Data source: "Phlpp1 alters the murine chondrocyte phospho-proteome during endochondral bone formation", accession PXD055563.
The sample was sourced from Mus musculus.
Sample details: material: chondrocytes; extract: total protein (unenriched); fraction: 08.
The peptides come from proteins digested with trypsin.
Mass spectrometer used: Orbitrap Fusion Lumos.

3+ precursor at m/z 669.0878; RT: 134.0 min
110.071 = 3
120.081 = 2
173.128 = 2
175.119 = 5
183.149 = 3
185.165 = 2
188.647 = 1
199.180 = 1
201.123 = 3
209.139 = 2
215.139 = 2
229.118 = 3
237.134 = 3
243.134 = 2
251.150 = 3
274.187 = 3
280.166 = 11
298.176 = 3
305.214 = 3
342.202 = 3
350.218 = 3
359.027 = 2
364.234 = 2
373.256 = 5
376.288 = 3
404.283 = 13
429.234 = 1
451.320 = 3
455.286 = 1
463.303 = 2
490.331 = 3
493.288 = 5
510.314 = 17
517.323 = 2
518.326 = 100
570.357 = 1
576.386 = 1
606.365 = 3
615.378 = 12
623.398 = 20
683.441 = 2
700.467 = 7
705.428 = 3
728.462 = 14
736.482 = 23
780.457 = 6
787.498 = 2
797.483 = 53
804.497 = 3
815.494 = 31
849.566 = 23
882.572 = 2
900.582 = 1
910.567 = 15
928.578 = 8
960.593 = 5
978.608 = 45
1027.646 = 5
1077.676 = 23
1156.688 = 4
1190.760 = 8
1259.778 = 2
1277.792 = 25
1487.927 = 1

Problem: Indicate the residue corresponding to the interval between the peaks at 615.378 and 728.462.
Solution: The gap amounts to 113.084; the matching residue is leucine or isoleucine (L/I) at residue mass 113.084.

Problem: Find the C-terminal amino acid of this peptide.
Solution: The residue is arginine (R).

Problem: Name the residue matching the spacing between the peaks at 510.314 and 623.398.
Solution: The gap equals 113.084 and corresponds to leucine or isoleucine (L/I), which has a residue mass of 113.084.

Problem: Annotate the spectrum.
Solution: {"175.12": "y1 +R", "274.19": "y2 +V", "373.26": "y3 +V", "510.31": "y4 +H", "623.40": "y5 +L", "736.48": "y6 +I", "849.57": "y7 +I", "978.61": "y8 +E", "1077.68": "y9 +V", "1190.76": "y10 +L", "1277.79": "y11 +S", "1487.93": "y13 +PL", "404.28": "b1 +[+304.2071]-V", "518.33": "b2 +N", "615.38": "b3 +P", "728.46": "b4 +L", "815.49": "b5 +S", "928.58": "b6 +L", "1027.65": "b7 +V", "1156.69": "b8 +E", "493.29": "y4-NH3", "606.37": "y5-NH3", "960.59": "y8-H2O", "1259.78": "y11-H2O", "797.48": "b5-H2O", "910.57": "b6-H2O", "376.29": "a1", "490.33": "a2", "700.47": "a4", "787.50": "a5", "900.58": "a6", "173.13": "internal LS-CO", "201.12": "internal LS", "209.14": "internal HV-CO", "215.14": "internal EI-CO", "229.12": "internal VE", "237.13": "internal HV", "243.13": "internal EI", "251.15": "internal LH", "280.17": "internal PLS-H2O", "298.18": "internal PLS", "342.20": "internal LVE", "350.22": "internal LHV", "364.23": "internal ILH", "429.23": "internal SLVE", "455.29": "internal LVEI", "463.30": "internal ILHV", "110.07": "imm. H", "305.21": "whole tag"}

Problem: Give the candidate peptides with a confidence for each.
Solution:
1) [+304.2071]-VNPLSLVEIILHVVR - 99%

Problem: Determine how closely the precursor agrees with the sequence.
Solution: Calculated m/z 669.0880 implies an error of -0.2 ppm.

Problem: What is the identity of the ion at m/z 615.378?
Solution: Ion b3 is the peak at m/z 615.378: the first 3 residues (VNP), charge 1+.

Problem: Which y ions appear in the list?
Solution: y1, y2, y3, y4, y5, y6, y7, y8, y9, y10, y11 and y13.